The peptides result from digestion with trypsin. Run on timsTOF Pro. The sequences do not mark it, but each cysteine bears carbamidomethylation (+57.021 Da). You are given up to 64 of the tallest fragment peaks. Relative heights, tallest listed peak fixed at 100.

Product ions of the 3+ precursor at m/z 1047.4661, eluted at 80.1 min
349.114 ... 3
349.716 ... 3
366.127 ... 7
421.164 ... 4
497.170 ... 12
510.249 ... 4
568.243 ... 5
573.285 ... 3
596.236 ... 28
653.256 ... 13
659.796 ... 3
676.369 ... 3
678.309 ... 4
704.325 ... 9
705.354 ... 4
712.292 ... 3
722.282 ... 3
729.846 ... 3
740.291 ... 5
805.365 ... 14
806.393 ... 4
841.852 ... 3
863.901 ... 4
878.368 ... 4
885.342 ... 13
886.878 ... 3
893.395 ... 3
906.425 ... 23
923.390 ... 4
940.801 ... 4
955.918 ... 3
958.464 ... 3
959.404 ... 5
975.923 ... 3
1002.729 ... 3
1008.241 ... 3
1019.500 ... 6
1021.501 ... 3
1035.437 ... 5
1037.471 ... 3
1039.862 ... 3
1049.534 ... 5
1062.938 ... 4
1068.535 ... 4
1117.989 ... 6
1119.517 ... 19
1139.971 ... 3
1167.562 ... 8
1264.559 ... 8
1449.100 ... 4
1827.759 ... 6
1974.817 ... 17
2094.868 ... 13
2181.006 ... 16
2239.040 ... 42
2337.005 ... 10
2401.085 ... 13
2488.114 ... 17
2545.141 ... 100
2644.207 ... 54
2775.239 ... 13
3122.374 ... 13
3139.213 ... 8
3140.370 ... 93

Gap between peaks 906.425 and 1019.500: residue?
The gap equals 113.075 and corresponds to leucine or isoleucine (L/I), which has a residue mass of 113.084.

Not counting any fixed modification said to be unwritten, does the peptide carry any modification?
No reportable modification.

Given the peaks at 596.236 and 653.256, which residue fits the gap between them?
The gap equals 57.020 and corresponds to glycine (G), which has a residue mass of 57.021.

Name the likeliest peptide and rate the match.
{"SDYMVGSYGPRPNEEYEFLTTMEEAPK": "confident, 99%"}

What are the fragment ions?
2545.14,y22
3140.37,p
2644.21,y23
596.24,b5
906.43,y8
1119.52,y19(2+)
2488.11,y21
1974.82,b17
2181.01,y18
805.37,y7
2401.09,y20
885.34,b8-H2O
2775.24,y24
653.26,b6
497.17,b4
704.33,y6
1264.56,y22-NH3(2+)
366.13,b3
1019.50,y9
1827.76,b16-H2O
1117.99,b19(2+)
740.29,b7
568.24,a5
510.25,y9(2+)
923.39,b16(2+)
1449.10,b25(2+)
573.29,y5
729.85,y12(2+)
722.28,b7-H2O
955.92,y16-NH3(2+)
841.85,b15(2+)
712.29,a7